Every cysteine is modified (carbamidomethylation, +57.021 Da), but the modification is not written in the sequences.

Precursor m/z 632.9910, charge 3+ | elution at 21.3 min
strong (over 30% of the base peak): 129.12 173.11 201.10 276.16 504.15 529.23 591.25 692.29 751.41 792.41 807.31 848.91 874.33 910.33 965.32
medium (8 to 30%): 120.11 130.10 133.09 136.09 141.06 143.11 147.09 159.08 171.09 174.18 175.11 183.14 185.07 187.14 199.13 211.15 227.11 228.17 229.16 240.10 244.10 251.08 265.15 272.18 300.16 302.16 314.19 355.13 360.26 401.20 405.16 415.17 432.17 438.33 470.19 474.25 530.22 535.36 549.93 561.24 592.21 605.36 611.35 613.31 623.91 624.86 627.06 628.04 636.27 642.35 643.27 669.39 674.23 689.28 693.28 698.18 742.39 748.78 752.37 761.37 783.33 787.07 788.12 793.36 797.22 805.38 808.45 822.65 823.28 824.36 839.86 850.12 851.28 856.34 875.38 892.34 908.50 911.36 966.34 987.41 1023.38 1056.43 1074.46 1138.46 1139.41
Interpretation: SLLSTEKDISMTSVETR 0.99
Monoisotopic mass: 1895.9510 Da; Intensity explained: 42%; Source protein: Regulatory protein zeste (prod, Q7JNE1); Position in protein: 87-103; Measured neutral mass: 1895.951 Da; Residues the ladder does not order: S1-L2, T5-K7
Annotated peaks: 175.11 [y1], 276.16 [y2], 405.16 [y3], 504.15 [y4], 591.25 [y5], 692.29 [y6], 823.28 [y7], 910.33 [y8], 1023.38 [y9], 1138.46 [y10], 748.78 [y13^2+], 792.41 [y14^2+], 848.91 [y15^2+], 201.10 [b2], 314.19 [b3], 401.20 [b4], 874.33 [b8], 987.41 [b9], 1074.46 [b10], 742.39 [b7-NH3], 856.34 [b8-H2O], 173.11 [a2], 474.25 [a5], 592.21 [y5 isotope], 693.28 [y6 isotope], 824.36 [y7 isotope], 875.38 [b8 isotope], 911.36 [y8 isotope], 1139.41 [y10 isotope]

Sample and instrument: The study's record names Drosophila melanogaster and Homo sapiens. Protein cleavage by trypsin. Tandem mass spectra were obtained on Orbitrap Fusion. Fragments were measured at unit resolution, so match them within 0.5 m/z.